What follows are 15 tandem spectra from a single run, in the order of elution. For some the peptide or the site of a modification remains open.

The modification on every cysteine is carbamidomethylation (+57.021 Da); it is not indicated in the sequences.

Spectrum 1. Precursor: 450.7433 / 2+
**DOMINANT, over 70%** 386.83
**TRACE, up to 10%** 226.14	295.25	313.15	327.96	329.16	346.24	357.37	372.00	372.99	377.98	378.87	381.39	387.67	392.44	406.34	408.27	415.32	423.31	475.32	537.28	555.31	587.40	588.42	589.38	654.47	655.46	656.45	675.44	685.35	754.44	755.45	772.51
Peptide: AGPSLEAQK
Probability: 0.99
Other possibilities: nothing close
From protein: PDxFFG protein (mhp165, Q601N7)
Ion assignments: y(3) = 346.24 | y(4) = 475.32 | y(5) = 588.42 | y(6) = 675.44 | y(7) = 772.51 | y(7)²⁺ = 386.83 | y(8)²⁺ = 415.32 | y(8)-H2O²⁺ = 406.34 | b(5)-H2O = 408.27 | y(5) 13C = 589.38

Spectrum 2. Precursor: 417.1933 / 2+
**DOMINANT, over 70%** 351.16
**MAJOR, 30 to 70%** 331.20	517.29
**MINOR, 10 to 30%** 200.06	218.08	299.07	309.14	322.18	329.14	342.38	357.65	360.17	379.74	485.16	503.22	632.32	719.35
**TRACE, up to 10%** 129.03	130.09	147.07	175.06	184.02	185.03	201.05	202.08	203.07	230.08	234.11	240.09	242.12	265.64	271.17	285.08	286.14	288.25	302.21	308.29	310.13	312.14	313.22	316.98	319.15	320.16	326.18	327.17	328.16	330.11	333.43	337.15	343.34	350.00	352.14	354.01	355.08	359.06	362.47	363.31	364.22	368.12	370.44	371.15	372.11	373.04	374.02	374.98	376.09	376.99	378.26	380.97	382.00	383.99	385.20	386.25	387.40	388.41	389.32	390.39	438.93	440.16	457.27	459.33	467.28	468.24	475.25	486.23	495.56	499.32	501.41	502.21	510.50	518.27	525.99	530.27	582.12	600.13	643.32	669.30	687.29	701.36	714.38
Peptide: GGSDWPSK
Probability: 0.99
Other possibilities: nothing close
From protein: Oligopeptidase F (pepF, Q600D5)
Ion assignments: y(1) = 147.07 | y(2) = 234.11 | y(3) = 331.20 | y(4) = 517.29 | y(5) = 632.32 | y(6) = 719.35 | y(6)²⁺ = 360.17 | b(5) = 503.22 | b(7) = 687.29 | y(1)-NH3 = 130.09 | y(3)-H2O = 313.22 | y(4)-H2O = 499.32 | y(6)-H2O = 701.36 | y(6)-H2O²⁺ = 351.16 | b(4)-H2O = 299.07 | b(5)-H2O = 485.16 | b(7)-H2O = 669.30 | b(4) or y(5)²⁺ = 316.98 | b(5)-H2O 13C = 486.23 | y(4) 13C = 518.27

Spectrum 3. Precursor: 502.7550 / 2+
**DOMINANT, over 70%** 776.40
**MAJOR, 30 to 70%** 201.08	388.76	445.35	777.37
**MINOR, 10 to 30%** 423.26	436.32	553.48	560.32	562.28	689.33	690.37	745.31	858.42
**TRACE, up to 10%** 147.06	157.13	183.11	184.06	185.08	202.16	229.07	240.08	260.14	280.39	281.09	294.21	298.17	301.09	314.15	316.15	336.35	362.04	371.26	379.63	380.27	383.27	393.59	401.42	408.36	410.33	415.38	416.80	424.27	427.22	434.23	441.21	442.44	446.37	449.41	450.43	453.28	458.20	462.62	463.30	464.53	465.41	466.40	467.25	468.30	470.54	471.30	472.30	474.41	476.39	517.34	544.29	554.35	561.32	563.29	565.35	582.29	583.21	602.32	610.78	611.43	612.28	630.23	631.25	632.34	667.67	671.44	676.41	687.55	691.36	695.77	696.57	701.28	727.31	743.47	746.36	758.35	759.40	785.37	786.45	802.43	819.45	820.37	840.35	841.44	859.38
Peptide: DLSEHYIK
Probability: 0.99
Other possibilities: nothing close
From protein: 5'-nucleotidase (ushA, Q5ZZQ6)
Ion assignments: y(1) = 147.06 | y(2) = 260.14 | y(3) = 423.26 | y(4) = 560.32 | y(5) = 689.33 | y(6) = 776.40 | y(6)²⁺ = 388.76 | y(7)²⁺ = 445.35 | b(2) = 229.07 | b(3) = 316.15 | b(5) = 582.29 | b(6) = 745.31 | b(7) = 858.42 | y(6)-H2O = 758.35 | y(7)-H2O²⁺ = 436.32 | b(3)-H2O = 298.17 | b(4)-H2O = 427.22 | b(6)-H2O = 727.31 | b(7)-H2O = 840.35 | a(2) = 201.08 | y(3) 13C = 424.27 | y(4) 13C = 561.32 | b(6) 13C = 746.36 | y(6) 13C = 777.37 | b(7) 13C = 859.38

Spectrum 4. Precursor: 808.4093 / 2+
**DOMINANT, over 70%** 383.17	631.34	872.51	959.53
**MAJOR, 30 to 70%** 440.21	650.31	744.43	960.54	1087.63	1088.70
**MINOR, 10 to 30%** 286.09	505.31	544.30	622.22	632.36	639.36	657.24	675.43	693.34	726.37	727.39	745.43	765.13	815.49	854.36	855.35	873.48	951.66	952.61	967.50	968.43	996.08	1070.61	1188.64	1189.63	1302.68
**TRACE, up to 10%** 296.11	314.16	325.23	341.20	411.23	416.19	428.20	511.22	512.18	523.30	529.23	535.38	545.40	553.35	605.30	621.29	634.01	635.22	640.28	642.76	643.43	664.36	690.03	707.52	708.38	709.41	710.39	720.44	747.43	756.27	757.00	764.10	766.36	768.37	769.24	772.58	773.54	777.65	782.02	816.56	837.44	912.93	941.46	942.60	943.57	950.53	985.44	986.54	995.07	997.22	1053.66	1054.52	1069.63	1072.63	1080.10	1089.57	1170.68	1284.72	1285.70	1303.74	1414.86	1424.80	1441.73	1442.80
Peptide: SPENTQSGALSQQIR
Probability: 0.99
Other possibilities: nothing close
From protein: Large ribosomal subunit protein uL22 (rplV, Q601K9)
Ion assignments: y(3) = 416.19 | y(4) = 544.30 | y(5) = 631.34 | y(6) = 744.43 | y(7) = 815.49 | y(8) = 872.51 | y(9) = 959.53 | y(10) = 1087.63 | y(11) = 1188.64 | y(12) = 1302.68 | y(14)²⁺ = 765.13 | b(3) = 314.16 | b(4) = 428.20 | b(5) = 529.23 | b(6) = 657.24 | b(10) = 985.44 | b(11) = 1072.63 | b(14) = 1441.73 | y(9)-H2O = 941.46 | y(9)-NH3 = 942.60 | y(10)-H2O = 1069.63 | y(10)-NH3 = 1070.61 | y(11)-H2O = 1170.68 | y(12)-H2O = 1284.72 | y(12)-NH3 = 1285.70 | y(13)-H2O²⁺ = 707.52 | b(3)-H2O = 296.11 | b(4)-NH3 = 411.23 | b(5)-H2O = 511.22 | b(6)-H2O = 639.36 | b(9)-H2O = 854.36 | b(9)-NH3 = 855.35 | b(10)-H2O = 967.50 | b(10)-NH3 = 968.43 | a(3) = 286.09 | b(7)-H2O or y(6)-H2O = 726.37 | y(6)-NH3 or b(7)-NH3 = 727.39 | y(4) 13C = 545.40 | y(5) 13C = 632.36 | y(6) 13C = 745.43 | y(7) 13C = 816.56 | y(8) 13C = 873.48 | y(9)-NH3 13C = 943.57 | y(9) 13C = 960.54 | y(10) 13C = 1088.70 | y(11) 13C = 1189.63 | y(12) 13C = 1303.74 | b(14) 13C = 1442.80

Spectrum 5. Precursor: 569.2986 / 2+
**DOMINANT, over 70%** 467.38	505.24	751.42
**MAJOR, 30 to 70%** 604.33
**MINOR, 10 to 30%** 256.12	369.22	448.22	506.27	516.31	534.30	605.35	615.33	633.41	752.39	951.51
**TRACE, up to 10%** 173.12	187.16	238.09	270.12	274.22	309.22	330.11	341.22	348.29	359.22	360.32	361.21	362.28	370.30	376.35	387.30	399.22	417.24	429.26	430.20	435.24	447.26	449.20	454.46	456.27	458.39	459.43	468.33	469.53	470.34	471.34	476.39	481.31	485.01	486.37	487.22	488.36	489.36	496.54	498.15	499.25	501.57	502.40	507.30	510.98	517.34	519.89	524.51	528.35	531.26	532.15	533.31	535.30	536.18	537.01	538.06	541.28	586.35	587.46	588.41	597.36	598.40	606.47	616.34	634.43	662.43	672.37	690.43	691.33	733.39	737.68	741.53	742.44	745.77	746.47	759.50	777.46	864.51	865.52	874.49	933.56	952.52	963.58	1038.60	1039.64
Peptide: VSSIFVGSGER
Probability: 0.99
Other possibilities: nothing close
Ion assignments: y(3) = 361.21 | y(4) = 448.22 | y(5) = 505.24 | y(6) = 604.33 | y(7) = 751.42 | y(7)²⁺ = 376.35 | y(8) = 864.51 | y(9) = 951.51 | y(9)²⁺ = 476.39 | y(10) = 1038.60 | y(10)²⁺ = 519.89 | b(2) = 187.16 | b(4) = 387.30 | b(5) = 534.30 | b(6) = 633.41 | b(7) = 690.43 | y(5)-H2O = 487.22 | y(7)-H2O = 733.39 | y(9)-H2O²⁺ = 467.38 | b(3)-H2O = 256.12 | b(4)-H2O = 369.22 | b(5)-H2O = 516.31 | b(6)-H2O = 615.33 | b(7)-H2O = 672.37 | b(8)-H2O = 759.50 | a(4) = 359.22 | y(3) 13C = 362.28 | b(4)-H2O 13C = 370.30 | y(4) 13C = 449.20 | y(5) 13C = 506.27 | b(5)-H2O 13C = 517.34 | b(5) 13C = 535.30 | y(6) 13C = 605.35 | b(6)-H2O 13C = 616.34 | b(6) 13C = 634.43 | b(7) 13C = 691.33 | y(7) 13C = 752.39 | y(8) 13C = 865.52 | y(9) 13C = 952.52 | y(10) 13C = 1039.64

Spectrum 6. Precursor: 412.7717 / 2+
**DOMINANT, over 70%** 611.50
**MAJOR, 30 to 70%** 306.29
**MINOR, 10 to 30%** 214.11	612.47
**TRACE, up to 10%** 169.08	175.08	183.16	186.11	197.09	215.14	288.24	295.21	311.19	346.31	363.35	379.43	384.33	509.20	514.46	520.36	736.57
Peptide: VNPLLLR
Probability: 0.99
Other possibilities: nothing close
From protein: ABC transporter ATP binding protein (mhp611, Q5ZZU6)
Ion assignments: y(2) = 288.24 | y(4) = 514.46 | y(5) = 611.50 | y(5)²⁺ = 306.29 | y(6)²⁺ = 363.35 | b(2) = 214.11 | b(3) = 311.19 | b(2)-NH3 = 197.09 | b(5)-NH3 = 520.36 | a(2) = 186.11 | y(5) 13C = 612.47

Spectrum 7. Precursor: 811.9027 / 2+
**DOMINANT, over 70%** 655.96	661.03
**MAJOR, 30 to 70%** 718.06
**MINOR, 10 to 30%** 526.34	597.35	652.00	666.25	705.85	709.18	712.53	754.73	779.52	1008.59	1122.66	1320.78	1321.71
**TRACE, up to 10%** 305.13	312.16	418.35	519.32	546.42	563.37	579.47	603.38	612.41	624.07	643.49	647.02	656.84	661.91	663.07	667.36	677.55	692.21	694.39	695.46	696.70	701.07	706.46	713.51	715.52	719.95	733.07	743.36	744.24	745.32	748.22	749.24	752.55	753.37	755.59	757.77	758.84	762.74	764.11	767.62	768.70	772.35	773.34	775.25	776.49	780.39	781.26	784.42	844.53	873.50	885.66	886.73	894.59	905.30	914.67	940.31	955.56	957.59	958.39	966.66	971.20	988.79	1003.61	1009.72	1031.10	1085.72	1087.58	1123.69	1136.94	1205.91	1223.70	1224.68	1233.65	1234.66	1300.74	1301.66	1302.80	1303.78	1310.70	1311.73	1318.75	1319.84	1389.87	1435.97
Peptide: TSNPTNNDLFTISAK
Probability: 0.99
Other possibilities: nothing close
From protein: Uncharacterized protein (mhp351, Q600V3)
Ion assignments: y(3) = 305.13 | y(4) = 418.35 | y(5) = 519.32 | y(6) = 666.25 | y(7) = 779.52 | y(8) = 894.59 | y(9) = 1008.59 | y(10) = 1122.66 | y(11) = 1223.70 | y(12) = 1320.78 | y(12)²⁺ = 661.03 | y(13)²⁺ = 718.06 | b(8) = 844.53 | b(9) = 957.59 | b(12) = 1318.75 | y(12)-H2O = 1302.80 | y(12)-H2O²⁺ = 652.00 | y(13)-H2O²⁺ = 709.18 | b(6)-H2O = 597.35 | b(10)-NH3 = 1087.58 | b(12)-H2O = 1300.74 | y(6) 13C = 667.36 | y(7) 13C = 780.39 | y(9) 13C = 1009.72 | y(10) 13C = 1123.69 | y(11) 13C = 1224.68 | b(12) 13C = 1319.84 | y(12) 13C = 1321.71

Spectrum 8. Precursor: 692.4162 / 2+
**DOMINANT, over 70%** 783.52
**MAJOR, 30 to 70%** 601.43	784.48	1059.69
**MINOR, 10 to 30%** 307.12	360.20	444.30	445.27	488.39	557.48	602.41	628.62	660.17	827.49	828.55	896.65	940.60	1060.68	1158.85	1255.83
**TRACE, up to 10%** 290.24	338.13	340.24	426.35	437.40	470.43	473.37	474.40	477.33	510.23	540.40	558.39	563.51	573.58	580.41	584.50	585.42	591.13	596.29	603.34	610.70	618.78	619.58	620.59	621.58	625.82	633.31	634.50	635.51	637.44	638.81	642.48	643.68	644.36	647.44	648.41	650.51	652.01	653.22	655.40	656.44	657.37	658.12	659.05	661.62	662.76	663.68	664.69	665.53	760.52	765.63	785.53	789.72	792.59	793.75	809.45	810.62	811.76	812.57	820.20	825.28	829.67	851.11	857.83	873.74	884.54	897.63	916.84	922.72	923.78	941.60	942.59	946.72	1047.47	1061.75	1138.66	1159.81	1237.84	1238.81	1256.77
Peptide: KPVYIPEIPTVK
Probability: 0.99
Other possibilities: nothing close
From protein: Immunoglobulin-blocking virulence protein (mhp443, Q600L2)
Ion assignments: y(4) = 444.30 | y(5) = 557.48 | y(7) = 783.52 | y(8) = 896.65 | y(9) = 1059.69 | y(10) = 1158.85 | y(11) = 1255.83 | y(11)²⁺ = 628.62 | b(4) = 488.39 | b(5) = 601.43 | b(7) = 827.49 | b(8) = 940.60 | b(10) = 1138.66 | y(4)-H2O = 426.35 | y(5)-NH3 = 540.40 | b(4)-H2O = 470.43 | b(5)-NH3 = 584.50 | b(7)-H2O = 809.45 | y(5) 13C = 558.39 | b(5) 13C = 602.41 | y(7) 13C = 784.48 | b(7)-H2O 13C = 810.62 | b(7) 13C = 828.55 | y(8) 13C = 897.63 | b(8) 13C = 941.60 | y(9) 13C = 1060.68 | y(10) 13C = 1159.81 | y(11) 13C = 1256.77

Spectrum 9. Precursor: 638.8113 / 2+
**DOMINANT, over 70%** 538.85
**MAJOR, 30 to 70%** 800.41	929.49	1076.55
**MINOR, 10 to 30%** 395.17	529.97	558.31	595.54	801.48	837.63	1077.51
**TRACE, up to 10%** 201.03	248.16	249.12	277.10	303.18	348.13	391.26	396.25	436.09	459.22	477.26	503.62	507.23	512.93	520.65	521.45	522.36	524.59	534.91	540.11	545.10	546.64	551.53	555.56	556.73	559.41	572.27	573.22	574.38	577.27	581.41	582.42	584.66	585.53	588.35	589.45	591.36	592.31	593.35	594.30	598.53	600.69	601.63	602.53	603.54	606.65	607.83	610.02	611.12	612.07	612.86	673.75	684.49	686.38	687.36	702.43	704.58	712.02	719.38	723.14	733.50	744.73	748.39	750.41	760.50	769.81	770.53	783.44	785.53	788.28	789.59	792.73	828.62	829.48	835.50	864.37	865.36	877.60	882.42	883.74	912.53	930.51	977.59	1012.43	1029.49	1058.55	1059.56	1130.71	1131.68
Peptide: SLFENQYFTK
Probability: 0.99
Other possibilities: nothing close
From protein: Uncharacterized protein (mhp539, Q600B7)
Ion assignments: y(2) = 248.16 | y(3) = 395.17 | y(4) = 558.31 | y(5) = 686.38 | y(6) = 800.41 | y(7) = 929.49 | y(8) = 1076.55 | y(8)²⁺ = 538.85 | y(9)²⁺ = 595.54 | b(3) = 348.13 | b(4) = 477.26 | b(5) = 591.36 | b(6) = 719.38 | b(7) = 882.42 | b(8) = 1029.49 | y(8)-H2O = 1058.55 | y(8)-H2O²⁺ = 529.97 | b(4)-H2O = 459.22 | b(7)-H2O = 864.37 | b(7)-NH3 = 865.36 | b(8)-NH3 = 1012.43 | y(3) 13C = 396.25 | y(4) 13C = 559.41 | y(5) 13C = 687.36 | y(6) 13C = 801.48 | y(7) 13C = 930.51 | y(8) 13C = 1077.51

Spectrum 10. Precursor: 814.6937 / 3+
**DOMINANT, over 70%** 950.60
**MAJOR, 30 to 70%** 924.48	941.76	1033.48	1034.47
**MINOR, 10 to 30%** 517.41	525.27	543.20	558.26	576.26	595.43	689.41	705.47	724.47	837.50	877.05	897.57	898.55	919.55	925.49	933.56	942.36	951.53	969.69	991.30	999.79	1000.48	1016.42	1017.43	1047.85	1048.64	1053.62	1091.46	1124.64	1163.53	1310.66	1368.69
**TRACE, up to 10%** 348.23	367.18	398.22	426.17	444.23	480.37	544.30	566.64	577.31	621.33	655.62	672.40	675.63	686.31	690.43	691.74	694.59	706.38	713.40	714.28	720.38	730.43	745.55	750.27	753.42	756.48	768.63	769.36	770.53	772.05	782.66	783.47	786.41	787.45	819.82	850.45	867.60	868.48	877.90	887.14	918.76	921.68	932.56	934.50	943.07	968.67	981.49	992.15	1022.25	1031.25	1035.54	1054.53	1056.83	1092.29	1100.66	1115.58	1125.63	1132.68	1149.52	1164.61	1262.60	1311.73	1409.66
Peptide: ENSLVFDNEDFVNDDLNNSNK
Probability: 0.99
Other possibilities: nothing close
From protein: PDxFFG protein (mhp165, Q601N7)
Ion assignments: y(3) = 348.23 | y(5) = 576.26 | y(6) = 689.41 | y(9) = 1033.48 | y(9)²⁺ = 517.41 | y(10) = 1132.68 | y(15)²⁺ = 877.05 | y(16)²⁺ = 950.60 | y(18)²⁺ = 1056.83 | b(5) = 543.20 | b(10) = 1163.53 | b(11) = 1310.66 | b(12) = 1409.66 | b(12)²⁺ = 705.47 | y(7)-H2O = 786.41 | y(9)-NH3 = 1016.42 | b(4)-H2O = 426.17 | b(5)-H2O = 525.27 | b(7)-H2O or y(7)-NH3 = 787.45 | y(8) or b(8) = 919.55 | b(17)²⁺ or y(17)-H2O²⁺ = 991.30 | b(5) 13C = 544.30 | y(5) 13C = 577.31 | y(9)-NH3 13C = 1017.43 | y(9) 13C = 1034.47 | b(10) 13C = 1164.61 | b(11) 13C = 1311.73

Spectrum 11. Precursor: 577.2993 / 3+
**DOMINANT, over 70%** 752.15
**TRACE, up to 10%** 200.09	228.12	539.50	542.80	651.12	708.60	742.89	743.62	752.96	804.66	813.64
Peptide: NISDGDWINLLADRK
Probability: 0.60
Other possibilities: nothing close
Ion assignments: y(11)²⁺ = 651.12 | y(12)²⁺ = 708.60 | y(13)²⁺ = 752.15 | b(2) = 228.12 | y(13)-H2O²⁺ = 742.89 | a(2) = 200.09

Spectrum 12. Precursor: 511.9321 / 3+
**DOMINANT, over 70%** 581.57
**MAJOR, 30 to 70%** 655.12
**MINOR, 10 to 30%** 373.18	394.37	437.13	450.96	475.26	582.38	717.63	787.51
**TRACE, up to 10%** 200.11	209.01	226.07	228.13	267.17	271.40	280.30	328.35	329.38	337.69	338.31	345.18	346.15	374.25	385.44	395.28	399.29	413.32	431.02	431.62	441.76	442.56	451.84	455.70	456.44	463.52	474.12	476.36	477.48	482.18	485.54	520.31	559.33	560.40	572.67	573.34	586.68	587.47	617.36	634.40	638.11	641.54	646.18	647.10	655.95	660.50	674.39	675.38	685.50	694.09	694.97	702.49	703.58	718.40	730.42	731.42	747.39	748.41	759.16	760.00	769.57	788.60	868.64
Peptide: [-17.0265]-QNFFNILDFHKK
Probability: 0.99
Other possibilities: nothing close
From protein: ATPase dynein-related AAA domain-containing protein (mhp696, Q5ZZL2)
Ion assignments: y(4) = 559.33 | y(4)²⁺ = 280.30 | y(5) = 674.39 | y(5)²⁺ = 337.69 | y(6) = 787.51 | y(6)²⁺ = 394.37 | y(7)²⁺ = 450.96 | y(9)²⁺ = 581.57 | y(10)²⁺ = 655.12 | y(10)³⁺ = 437.13 | y(11)³⁺ = 475.26 | b(2) = 226.07 | b(3) = 373.18 | b(6) = 747.39 | b(5)-NH3 = 617.36 | a(3) = 345.18 | y(4) 13C = 560.40 | y(5) 13C = 675.38 | b(6) 13C = 748.41 | y(6) 13C = 788.60

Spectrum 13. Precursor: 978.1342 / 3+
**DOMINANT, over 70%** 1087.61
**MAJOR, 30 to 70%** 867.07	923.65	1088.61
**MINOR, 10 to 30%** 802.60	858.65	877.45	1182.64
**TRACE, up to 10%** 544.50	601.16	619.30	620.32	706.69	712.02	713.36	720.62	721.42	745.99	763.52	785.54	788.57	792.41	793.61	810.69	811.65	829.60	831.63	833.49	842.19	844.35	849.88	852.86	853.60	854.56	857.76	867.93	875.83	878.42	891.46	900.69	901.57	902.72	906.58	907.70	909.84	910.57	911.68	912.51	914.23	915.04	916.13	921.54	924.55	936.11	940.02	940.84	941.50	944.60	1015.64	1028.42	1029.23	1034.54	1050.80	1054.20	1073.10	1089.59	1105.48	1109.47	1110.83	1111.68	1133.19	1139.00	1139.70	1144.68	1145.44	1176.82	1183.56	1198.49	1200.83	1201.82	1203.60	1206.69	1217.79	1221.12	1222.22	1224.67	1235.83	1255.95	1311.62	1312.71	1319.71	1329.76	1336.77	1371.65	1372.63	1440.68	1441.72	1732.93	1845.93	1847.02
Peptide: AYNYDGQKEEIEYEIPIPEDLFEK
Probability: 0.90
Other possibilities: nothing close
From protein: Elongation factor G (fusA, Q601W8)
Ion assignments: y(7) = 877.45 | y(9) = 1087.61 | y(10) = 1200.83 | y(11) = 1329.76 | b(10) = 1198.49 | b(12) = 1440.68 | b(14)²⁺ = 867.07 | b(15)²⁺ = 923.65 | y(10)-H2O = 1182.64 | b(13)²⁺ or y(13)-H2O²⁺ = 802.60 | y(7) 13C = 878.42 | y(9) 13C = 1088.61 | y(10)-H2O 13C = 1183.56 | y(10) 13C = 1201.82 | b(12) 13C = 1441.72

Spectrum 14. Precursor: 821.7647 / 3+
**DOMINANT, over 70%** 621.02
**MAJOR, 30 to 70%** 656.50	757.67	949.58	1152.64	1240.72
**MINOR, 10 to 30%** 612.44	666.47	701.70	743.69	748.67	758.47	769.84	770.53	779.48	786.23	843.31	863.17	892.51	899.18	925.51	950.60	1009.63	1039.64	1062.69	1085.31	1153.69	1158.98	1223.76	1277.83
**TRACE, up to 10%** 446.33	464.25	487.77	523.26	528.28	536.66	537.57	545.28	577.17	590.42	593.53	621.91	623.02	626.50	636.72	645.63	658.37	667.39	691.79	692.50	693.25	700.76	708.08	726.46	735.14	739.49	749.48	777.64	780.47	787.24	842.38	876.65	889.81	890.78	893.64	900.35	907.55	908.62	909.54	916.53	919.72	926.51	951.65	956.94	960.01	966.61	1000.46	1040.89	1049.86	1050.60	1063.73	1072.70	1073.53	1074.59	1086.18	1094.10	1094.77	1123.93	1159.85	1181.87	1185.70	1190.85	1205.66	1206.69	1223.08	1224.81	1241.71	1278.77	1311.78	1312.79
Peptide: YLFSDISVNIAPNENQLVDIAK
Probability: 0.99
Other possibilities: nothing close
From protein: Phosphate acetyltransferase (pta, Q600E9)
Ion assignments: y(4) = 446.33 | y(5) = 545.28 | y(6) = 658.37 | y(11) = 1240.72 | y(11)²⁺ = 621.02 | y(12) = 1311.78 | y(12)²⁺ = 656.50 | y(14)²⁺ = 769.84 | y(16)²⁺ = 863.17 | y(17)²⁺ = 919.72 | y(20)²⁺ = 1094.10 | b(6) = 739.49 | b(8) = 925.51 | b(9) = 1039.64 | b(10) = 1152.64 | b(11) = 1223.76 | b(18)²⁺ = 1009.63 | y(20)-H2O²⁺ = 1085.31 | b(8)-H2O = 907.55 | b(11)-H2O = 1205.66 | b(8)-H2O 13C = 908.62 | b(8) 13C = 926.51 | b(10) 13C = 1153.69 | b(11)-H2O 13C = 1206.69 | b(11) 13C = 1224.81 | y(11) 13C = 1241.71 | y(12) 13C = 1312.79

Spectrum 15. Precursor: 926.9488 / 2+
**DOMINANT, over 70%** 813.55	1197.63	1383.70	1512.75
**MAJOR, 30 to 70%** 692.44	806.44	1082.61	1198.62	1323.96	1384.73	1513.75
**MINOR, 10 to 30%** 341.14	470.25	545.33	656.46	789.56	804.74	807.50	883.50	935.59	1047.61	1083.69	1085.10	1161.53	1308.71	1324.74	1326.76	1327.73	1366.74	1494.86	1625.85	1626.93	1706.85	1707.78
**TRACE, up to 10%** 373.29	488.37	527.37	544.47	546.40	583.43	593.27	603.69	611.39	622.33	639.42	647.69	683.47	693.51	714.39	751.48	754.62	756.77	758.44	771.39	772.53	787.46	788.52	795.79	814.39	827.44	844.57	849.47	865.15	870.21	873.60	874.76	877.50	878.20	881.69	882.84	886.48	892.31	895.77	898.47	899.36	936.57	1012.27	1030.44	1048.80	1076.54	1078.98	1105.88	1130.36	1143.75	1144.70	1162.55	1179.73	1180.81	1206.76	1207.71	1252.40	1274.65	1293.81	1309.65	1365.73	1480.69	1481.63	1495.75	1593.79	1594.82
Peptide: NLLEGEDFENFGDLLK
Probability: 0.99
Other possibilities: nothing close
From protein: P97 cilium adhesin paralog (mhp271, Q601D1)
Ion assignments: y(3) = 373.29 | y(4) = 488.37 | y(5) = 545.33 | y(6) = 692.44 | y(7) = 806.44 | y(8) = 935.59 | y(9) = 1082.61 | y(10) = 1197.63 | y(11) = 1326.76 | y(12) = 1383.70 | y(13) = 1512.75 | y(14) = 1625.85 | y(14)²⁺ = 813.55 | y(15)²⁺ = 870.21 | b(3) = 341.14 | b(4) = 470.25 | b(6) = 656.46 | b(7) = 771.39 | b(9) = 1047.61 | b(10) = 1161.53 | b(11) = 1308.71 | b(12) = 1365.73 | b(13) = 1480.69 | b(14) = 1593.79 | b(15) = 1706.85 | y(7)-NH3 = 789.56 | y(10)-H2O = 1179.73 | y(12)-NH3 = 1366.74 | y(13)-H2O = 1494.86 | b(6)-NH3 = 639.42 | b(9)-NH3 = 1030.44 | y(5) 13C = 546.40 | y(6) 13C = 693.51 | b(7) 13C = 772.53 | y(7) 13C = 807.50 | y(8) 13C = 936.57 | b(9) 13C = 1048.80 | y(9) 13C = 1083.69 | b(10) 13C = 1162.55 | y(10) 13C = 1198.62 | b(11) 13C = 1309.65 | y(11) 13C = 1327.73 | y(12) 13C = 1384.73 | b(13) 13C = 1481.63 | y(13)-H2O 13C = 1495.75 | y(13) 13C = 1513.75 | b(14) 13C = 1594.82 | y(14) 13C = 1626.93 | b(15) 13C = 1707.78

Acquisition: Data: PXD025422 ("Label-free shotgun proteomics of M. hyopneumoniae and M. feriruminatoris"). Species listed for the study: Mesomycoplasma hyopneumoniae 232 and Mycoplasma feriruminatoris. Recorded for this sample: strain: 232; material: cells; medium: Hayflick medium without glucose with 0.5% sodium pyruvate; time: 48 h growth. For digestion, trypsin was used. Instrument: LTQ Orbitrap Velos, CID. Low-resolution MS/MS; allow 0.5 m/z on fragment masses.